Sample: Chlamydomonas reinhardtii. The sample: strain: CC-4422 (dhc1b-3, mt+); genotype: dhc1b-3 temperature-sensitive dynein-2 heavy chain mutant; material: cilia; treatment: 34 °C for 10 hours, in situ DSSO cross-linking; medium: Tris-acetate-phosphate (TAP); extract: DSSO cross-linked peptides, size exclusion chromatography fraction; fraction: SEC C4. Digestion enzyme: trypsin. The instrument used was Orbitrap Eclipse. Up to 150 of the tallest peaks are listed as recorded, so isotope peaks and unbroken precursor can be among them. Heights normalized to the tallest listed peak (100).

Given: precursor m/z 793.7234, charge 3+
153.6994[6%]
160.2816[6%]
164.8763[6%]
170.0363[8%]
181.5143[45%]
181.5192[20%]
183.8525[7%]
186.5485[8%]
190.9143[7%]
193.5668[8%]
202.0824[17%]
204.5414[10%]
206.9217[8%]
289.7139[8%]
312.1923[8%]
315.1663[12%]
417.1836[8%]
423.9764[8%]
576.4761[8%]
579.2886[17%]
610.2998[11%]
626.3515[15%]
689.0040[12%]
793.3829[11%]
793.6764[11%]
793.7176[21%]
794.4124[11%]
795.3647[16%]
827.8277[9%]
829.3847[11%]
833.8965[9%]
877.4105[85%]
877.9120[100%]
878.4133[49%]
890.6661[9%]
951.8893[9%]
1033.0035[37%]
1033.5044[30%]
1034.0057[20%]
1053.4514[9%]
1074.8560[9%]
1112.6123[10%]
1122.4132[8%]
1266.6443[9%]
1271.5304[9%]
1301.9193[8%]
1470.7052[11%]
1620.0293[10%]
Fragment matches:
mz,ion
579.29,y5
877.41,y16^2+
1033.00,y19^2+ +PTI
689.00,y19^3+
202.08,b2 +SN
315.17,b3 +L
626.35,b6 +PTI
312.19,internal LPT
877.91,y16^2+ 13C
878.41,y16^2+ 13C2
1033.50,y19^2+ 13C
1034.01,y19^2+ 13C2
Sequences that fit:
#1 SNLPTIPPSKQGNMFGMPSGYR, uncertain
Measured neutral mass: 2378.148 Da